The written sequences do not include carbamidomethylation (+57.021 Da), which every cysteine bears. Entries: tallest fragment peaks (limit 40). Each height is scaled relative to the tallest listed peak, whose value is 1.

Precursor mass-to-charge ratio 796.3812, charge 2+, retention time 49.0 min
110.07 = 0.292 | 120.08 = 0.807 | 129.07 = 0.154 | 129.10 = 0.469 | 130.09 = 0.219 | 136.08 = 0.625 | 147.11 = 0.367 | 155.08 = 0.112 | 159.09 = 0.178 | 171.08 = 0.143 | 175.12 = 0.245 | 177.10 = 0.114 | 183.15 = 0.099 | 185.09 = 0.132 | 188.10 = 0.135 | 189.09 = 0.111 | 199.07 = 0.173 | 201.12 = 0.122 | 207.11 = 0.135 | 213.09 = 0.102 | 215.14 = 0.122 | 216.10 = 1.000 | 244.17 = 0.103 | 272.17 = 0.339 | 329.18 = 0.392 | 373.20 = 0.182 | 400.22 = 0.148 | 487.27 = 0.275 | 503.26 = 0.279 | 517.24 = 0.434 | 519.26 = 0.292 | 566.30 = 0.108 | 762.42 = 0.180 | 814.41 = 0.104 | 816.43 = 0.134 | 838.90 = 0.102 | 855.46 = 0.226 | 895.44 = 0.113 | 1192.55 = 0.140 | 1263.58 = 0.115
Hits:
#1 TNLAMMNPSLP[+15.9949]GW[+15.9949]K 20%
#2 TNLAMMNP[+15.9949]SLP[+15.9949]GWK 10%
Precursor neutral mass: 1590.748 Da
Peak assignments under the best match:
147.11 y1 +K
519.26 y4 +P[+15.9949]GW[+15.9949]
816.43 y7 +PSL
1192.55 y10 +MMN
1263.58 y11 +A
216.10 b2 +TN
329.18 b3 +L
400.22 b4 +A
129.10 y1-H2O
130.09 y1-NH3
199.07 b2-NH3
188.10 a2
159.09 W immonium

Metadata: Sample species: Homo sapiens. Peptides were produced with trypsin as the protease. Fragmentation was carried out by HCD, with Q Exactive as the instrument.